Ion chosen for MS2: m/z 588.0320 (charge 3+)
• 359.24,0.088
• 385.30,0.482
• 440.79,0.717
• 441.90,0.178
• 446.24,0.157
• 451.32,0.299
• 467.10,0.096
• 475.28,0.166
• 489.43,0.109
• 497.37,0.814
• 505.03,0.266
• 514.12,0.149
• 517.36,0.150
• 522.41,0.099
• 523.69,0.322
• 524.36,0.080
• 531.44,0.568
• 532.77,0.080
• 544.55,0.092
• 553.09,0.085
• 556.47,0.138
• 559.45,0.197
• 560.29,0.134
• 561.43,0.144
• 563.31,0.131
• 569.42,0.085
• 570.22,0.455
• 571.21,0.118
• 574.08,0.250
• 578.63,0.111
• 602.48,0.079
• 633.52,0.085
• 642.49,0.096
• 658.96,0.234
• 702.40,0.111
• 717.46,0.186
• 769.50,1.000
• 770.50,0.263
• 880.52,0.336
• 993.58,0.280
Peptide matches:
#1 (tmtpro)-VAELYLPLLSIAR (prob. 0.99)
Elemental formula: C77[13C]7H141N17[15N]2O21; Matched intensity: 58%; Cleavages seen: 7 of 12; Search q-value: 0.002
Explained peaks: 359.24 (y3), 385.30 (y7^2+), 440.79 (b5^2+), 446.24 (y4), 475.28 (b2), 497.37 (b6^2+), 523.69 (y9^2+), 559.45 (y5), 602.48 (b8^2+), 658.96 (b9^2+), 702.40 (b10^2+), 717.46 (b4), 769.50 (y7), 770.50 (y7 iso1), 880.52 (b5), 993.58 (b6)

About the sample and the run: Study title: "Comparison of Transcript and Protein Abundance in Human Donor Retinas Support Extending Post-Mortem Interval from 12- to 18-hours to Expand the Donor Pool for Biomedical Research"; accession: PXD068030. The sample is from Homo sapiens. The sample: material: retina (macular punch inferior to fovea); mixed in multiplex: post-mortem interval 12 h and 18 h, 7 donors; fraction: high pH fraction 35% acetonitrile. The peptides result from digestion with trypsin. The instrument was Orbitrap Eclipse, and the fragmentation method was CID. Fragment tolerance: 0.5 m/z.